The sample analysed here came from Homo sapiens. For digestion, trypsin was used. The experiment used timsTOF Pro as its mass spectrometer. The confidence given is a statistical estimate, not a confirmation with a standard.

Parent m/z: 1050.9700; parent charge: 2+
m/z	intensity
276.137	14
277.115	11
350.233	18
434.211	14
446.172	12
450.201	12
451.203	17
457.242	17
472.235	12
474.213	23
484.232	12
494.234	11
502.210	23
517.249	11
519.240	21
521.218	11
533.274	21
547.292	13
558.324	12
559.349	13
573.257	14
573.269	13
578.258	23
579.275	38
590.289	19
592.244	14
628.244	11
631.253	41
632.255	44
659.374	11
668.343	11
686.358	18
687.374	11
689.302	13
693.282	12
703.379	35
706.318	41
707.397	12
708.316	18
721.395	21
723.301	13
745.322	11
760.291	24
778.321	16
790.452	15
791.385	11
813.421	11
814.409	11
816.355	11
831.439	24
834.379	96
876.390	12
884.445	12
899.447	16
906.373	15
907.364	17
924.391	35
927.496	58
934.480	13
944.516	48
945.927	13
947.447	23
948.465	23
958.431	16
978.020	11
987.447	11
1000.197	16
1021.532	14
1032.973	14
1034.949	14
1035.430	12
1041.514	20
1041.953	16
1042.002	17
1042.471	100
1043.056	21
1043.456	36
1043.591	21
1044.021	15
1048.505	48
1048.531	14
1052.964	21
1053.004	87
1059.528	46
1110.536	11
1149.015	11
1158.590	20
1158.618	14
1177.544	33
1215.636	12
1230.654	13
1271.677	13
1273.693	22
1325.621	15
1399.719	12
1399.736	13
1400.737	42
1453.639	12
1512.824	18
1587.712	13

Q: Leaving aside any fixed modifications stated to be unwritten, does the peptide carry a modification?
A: Modified: yes (propionamide on C15).

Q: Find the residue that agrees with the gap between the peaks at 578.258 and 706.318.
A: A gap of 128.060 fits glutamine (Q), residue mass 128.059.

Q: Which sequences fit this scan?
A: QGFWEEFETLQQQEC[+71.0371]K, 99%

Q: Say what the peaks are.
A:
y3	450.201
b4-NH3	502.210
b4	519.240
y4	578.258
b5-NH3	631.253
y5-NH3	689.302
y5	706.318
b6-NH3	760.291
y6-H2O	816.355
y6	834.379
y13-NH3²⁺	876.390
b7-H2O	906.373
b7-NH3	907.364
b7	924.391
y7	947.447
y14²⁺	958.431
b8-H2O	1035.430
p-H2O²⁺	1041.953
p-NH3²⁺	1042.471
y8	1048.505
y9	1177.544
y11	1453.639
Likely also present: FTANVGIQIVGDDLTVTNPK (2+, m/z 1051.56): b5 533.274, y5 558.324, b6 590.289, y6 659.374, b7 703.379, b8 831.439, b9 944.516, b10 1043.591, y10 1059.528, b12 1215.636, y12 1271.677, y13 1399.736, y14 1512.824